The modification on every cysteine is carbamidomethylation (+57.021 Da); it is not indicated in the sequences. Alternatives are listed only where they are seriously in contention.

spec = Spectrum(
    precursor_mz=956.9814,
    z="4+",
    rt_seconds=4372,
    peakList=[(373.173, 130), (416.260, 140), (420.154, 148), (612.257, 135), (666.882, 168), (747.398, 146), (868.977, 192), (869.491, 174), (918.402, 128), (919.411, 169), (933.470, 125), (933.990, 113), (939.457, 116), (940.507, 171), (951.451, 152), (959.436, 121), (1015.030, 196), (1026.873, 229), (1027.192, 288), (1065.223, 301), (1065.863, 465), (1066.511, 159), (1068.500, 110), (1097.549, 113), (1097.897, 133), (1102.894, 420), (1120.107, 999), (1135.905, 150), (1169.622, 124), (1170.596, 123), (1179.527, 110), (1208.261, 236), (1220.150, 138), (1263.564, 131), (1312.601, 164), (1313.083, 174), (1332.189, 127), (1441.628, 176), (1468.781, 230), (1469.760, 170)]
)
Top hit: TTGCVLDSGDGVSHTVPIYEGYALPHAINRLDLAGR
How sure: 90%
Molecular formula: C166H262N48O54S | Monoisotopic mass: 3823.8952 Da | Precursor error: +0.3 ppm | Share of listed intensity explained: 50% | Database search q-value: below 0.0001 | Taxon: Ectocarpus siliculosus | Stretches of unproven order: G3-C4, S8-D10, G11-V12, S13-H14, P17-I18, Y19-E20, G21-L24, P25-D32, L33-R36
Explained peaks: 416.260 [y4]; 666.882 [y12++]; 868.977 [y16++]; 1015.030 [y18++ +YE]; 1120.107 [y20++ +PI]; 1169.622 [y21++ +V]; 1220.150 [y22++ +T]; 1332.189 [y24++ +SH]; 940.507 [y26+++ +GV]; 1026.873 [y29+++ +SGD]; 1065.223 [y30+++ +D]; 1102.894 [y31+++ +L]; 1135.905 [y32+++ +V]; 1208.261 [y34+++ +GC]; 420.154 [b4]; 373.173 [LDSG internal]

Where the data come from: Species sampled: Ectocarpus siliculosus. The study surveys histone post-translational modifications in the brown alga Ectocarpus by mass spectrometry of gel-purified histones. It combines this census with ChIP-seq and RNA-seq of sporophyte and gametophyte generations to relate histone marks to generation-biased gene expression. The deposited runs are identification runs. Conditions of this sample: strain: Ec32; material: histones from isolated nuclei; extract: acid-extracted histones, SDS-PAGE gel band, protease digest. Cleaved with trypsin. For these measurements the instrument was Q Exactive HF-X and fragmentation was done by HCD.